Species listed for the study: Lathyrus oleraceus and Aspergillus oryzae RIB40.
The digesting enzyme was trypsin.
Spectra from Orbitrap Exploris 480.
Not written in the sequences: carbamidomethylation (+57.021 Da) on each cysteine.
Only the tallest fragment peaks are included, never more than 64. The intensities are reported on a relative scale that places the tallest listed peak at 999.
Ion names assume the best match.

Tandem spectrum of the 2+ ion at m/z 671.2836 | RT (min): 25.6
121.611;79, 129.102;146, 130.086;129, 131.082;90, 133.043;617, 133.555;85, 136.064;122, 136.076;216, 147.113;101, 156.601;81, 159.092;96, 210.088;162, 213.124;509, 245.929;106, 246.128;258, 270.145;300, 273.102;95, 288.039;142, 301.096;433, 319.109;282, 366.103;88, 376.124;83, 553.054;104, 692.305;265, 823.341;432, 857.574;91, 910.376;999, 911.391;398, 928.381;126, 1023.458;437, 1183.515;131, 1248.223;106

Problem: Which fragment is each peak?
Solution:
y1-H2O	129.102
y1-NH3	130.086
a2	131.082
immonium C(cam)	133.043
y1	147.113
b3-H2O	301.096
b3	319.109
y5	692.305
y6	823.341
y7	910.376
y8	1023.458

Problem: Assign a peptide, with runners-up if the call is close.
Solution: ASCLSMCQQEK (confidence 0.99)

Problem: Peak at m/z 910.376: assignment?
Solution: m/z 910.376 represents y7, namely the last 7 residues (SMCQQEK), charge 1+.